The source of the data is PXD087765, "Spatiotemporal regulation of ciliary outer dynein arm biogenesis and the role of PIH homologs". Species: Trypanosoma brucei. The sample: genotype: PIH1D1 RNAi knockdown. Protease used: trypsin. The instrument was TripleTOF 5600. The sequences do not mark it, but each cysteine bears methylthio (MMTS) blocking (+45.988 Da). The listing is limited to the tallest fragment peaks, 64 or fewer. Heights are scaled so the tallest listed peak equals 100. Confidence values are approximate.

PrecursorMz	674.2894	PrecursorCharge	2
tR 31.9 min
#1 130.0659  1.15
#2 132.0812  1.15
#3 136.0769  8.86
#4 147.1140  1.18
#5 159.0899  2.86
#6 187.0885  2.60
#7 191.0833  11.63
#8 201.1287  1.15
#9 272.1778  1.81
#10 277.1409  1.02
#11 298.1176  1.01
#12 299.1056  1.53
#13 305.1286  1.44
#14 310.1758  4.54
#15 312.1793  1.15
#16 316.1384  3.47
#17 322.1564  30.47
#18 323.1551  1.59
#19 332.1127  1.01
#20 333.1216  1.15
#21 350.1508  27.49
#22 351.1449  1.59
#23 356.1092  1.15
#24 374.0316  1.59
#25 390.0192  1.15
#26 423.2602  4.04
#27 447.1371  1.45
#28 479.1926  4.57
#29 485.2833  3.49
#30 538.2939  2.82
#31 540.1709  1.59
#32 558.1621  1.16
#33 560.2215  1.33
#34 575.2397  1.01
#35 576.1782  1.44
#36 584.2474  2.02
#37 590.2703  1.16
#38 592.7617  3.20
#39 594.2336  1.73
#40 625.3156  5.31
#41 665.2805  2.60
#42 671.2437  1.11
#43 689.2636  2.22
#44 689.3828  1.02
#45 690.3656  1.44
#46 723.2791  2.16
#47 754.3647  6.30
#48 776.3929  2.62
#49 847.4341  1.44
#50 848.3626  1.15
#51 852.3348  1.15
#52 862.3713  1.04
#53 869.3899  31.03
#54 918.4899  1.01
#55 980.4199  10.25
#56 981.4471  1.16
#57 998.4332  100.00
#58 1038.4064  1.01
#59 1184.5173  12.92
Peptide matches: {"YWEDESDLYK": "99%"}
Molecular formula: C62H82N12O22 | Theoretical neutral mass: 1346.5667 Da | Precursor error: -1.8 ppm | Matched intensity: 80% | Bond coverage: 9 of 9 | Protein's organism: Trypanosoma brucei | Observed mass: 1346.564 Da | Residues the ladder does not order: none
Fragment annotation: 136.08 [Imm-Y], 147.11 [y1], 159.09 [Imm-W], 310.18 [y2], 322.16 [a2], 323.16 [a2 13C], 332.11 [int. DES], 350.15 [b2], 423.26 [y3], 447.14 [int. DESD], 479.19 [b3], 538.29 [y4], 584.25 [y9-NH3^2], 592.76 [y9^2], 625.32 [y5], 665.28 [p-H2O^2], 754.36 [y6], 869.39 [y7], 980.42 [y8-H2O], 998.43 [y8], 1038.41 [b8], 1184.52 [y9]